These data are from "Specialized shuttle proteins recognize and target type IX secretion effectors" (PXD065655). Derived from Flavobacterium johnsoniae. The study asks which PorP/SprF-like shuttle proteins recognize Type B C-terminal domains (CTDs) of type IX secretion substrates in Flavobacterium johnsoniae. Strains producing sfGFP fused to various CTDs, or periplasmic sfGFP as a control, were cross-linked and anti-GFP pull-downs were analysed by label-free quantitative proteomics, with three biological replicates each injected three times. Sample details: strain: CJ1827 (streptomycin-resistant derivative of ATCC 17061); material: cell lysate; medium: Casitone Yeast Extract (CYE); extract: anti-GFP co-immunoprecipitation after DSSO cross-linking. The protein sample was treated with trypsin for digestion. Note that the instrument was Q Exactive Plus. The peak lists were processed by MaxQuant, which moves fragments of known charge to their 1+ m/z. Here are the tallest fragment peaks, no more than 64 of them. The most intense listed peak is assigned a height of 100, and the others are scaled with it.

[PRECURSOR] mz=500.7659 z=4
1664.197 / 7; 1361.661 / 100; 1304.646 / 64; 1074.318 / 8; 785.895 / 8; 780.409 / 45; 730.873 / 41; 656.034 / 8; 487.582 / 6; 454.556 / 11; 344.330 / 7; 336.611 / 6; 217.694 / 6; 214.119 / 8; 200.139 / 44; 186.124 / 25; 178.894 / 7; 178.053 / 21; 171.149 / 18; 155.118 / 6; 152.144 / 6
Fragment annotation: 1304.646 [y11], 1361.661 [y12], 454.556 [y12³⁺], 730.873 [y13²⁺], 487.582 [y13³⁺], 780.409 [y14²⁺], 200.139 [a2], 186.124 [int NV-CO], 214.119 [int NV]
Match: NLNVVVGSEHTH[+57.0215]GAQKPR
Confidence: 0.15
Close rivals: NLNVVVGSEH[+57.0215]THGAQKPR - 0.15; NLNVVVGSE[+57.0215]HTHGAQKPR - 0.10
The doubt is over which residue is modified.